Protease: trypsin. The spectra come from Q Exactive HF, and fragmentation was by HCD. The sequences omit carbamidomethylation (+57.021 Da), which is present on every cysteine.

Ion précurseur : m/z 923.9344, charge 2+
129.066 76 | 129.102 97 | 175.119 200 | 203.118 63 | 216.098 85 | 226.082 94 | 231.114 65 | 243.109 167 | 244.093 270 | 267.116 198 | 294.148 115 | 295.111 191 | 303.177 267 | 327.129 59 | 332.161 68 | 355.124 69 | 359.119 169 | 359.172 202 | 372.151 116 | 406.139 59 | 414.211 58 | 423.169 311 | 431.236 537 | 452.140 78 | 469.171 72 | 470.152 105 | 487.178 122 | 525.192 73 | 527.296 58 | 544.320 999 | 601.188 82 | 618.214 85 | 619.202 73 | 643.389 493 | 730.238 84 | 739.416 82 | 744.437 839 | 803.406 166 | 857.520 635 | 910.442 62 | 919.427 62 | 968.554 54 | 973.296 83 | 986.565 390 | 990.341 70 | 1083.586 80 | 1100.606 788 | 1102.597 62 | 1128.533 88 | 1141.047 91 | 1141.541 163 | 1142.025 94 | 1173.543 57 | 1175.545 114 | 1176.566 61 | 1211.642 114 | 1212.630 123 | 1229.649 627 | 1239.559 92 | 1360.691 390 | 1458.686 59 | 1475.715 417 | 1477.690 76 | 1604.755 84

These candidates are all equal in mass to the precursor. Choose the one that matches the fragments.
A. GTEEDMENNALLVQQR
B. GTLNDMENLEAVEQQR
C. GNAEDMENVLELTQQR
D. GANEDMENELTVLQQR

Candidate D. b and y ions matched in the spectrum: 4 for A, 3 for B, 13 for C and 19 for D.

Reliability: almost certain
Peak identities: b2 129.07 | y1 175.12 | int NE-28 216.10 | b3-17 226.08 | b3 243.11 | int NE 244.09 | y2 303.18 | b4-17 355.12 | int NED 359.12 | b4 372.15 | y3-17 414.21 | y3 431.24 | b5-18 469.17 | b5-17 470.15 | b5 487.18 | y4-17 527.30 | y4 544.32 | b6-17 601.19 | b6 618.21 | y5 643.39 | b7-17 730.24 | y6 744.44 | y7 857.52 | y8-18 968.55 | y8 986.57 | b9 990.34 | y9-17 1083.59 | y9 1100.61 | y10-18 1211.64 | y10-17 1212.63 | y10 1229.65 | y11 1360.69 | y12-17 1458.69 | y12 1475.72 | y13 1604.76